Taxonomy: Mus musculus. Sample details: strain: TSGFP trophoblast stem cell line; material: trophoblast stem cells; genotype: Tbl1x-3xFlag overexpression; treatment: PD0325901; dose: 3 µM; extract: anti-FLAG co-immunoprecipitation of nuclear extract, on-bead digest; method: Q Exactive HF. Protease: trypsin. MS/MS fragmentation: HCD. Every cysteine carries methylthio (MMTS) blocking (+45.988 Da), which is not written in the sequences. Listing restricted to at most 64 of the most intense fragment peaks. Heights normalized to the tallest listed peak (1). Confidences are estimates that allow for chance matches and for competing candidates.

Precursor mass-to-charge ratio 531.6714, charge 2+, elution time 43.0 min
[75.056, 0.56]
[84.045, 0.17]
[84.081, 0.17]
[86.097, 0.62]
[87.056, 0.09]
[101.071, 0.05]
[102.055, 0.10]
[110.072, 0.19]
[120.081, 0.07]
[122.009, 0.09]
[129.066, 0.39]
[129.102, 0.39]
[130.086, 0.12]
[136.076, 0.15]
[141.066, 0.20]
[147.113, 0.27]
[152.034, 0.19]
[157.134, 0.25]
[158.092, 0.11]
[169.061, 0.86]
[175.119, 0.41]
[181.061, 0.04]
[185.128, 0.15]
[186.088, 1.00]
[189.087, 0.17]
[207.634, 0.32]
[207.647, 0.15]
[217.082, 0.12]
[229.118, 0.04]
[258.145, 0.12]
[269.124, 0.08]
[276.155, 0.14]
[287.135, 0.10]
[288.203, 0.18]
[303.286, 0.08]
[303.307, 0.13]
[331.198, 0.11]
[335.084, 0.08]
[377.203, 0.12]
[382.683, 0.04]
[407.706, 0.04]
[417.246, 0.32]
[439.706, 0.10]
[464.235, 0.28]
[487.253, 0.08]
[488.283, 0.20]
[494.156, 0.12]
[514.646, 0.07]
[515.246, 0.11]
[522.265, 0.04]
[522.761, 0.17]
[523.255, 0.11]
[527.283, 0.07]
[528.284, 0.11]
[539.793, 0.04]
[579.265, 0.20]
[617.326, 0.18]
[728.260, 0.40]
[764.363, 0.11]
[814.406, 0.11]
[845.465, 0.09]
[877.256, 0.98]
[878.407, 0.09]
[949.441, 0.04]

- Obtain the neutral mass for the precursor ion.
  Computed: 1061.328 Da. Method: (m/z − 1.00728) × 2.

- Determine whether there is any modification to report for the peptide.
  No reportable modification.

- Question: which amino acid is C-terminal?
  Lysine, i.e. K.

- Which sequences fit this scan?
  GQCCDSTEK
Reliability: firm, 99%

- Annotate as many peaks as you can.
  y1 +K = 147.113 | y2 +E = 276.155 | y3 +T = 377.203 | y4 +S = 464.235 | y5 +D = 579.265 | y6 +C = 728.260 | y7 +C = 877.256 | b2 +GQ = 186.088 | b3 +C = 335.084 | y1-H2O = 129.102 | y1-NH3 = 130.086 | y2-H2O = 258.145 | y8-H2O(2+) = 494.156 | b2-NH3 = 169.061 | a2 = 158.092 | immonium E-H2O = 84.045 | immonium K-NH3 = 84.081 | immonium Q = 101.071 | immonium E = 102.055

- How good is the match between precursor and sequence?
  Calculated m/z 531.6716 implies an error of -0.4 ppm.

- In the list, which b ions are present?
  b2 and b3.

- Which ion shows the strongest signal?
  m/z 186.088, ion b2, the first 2 residues (GQ), charge 1+.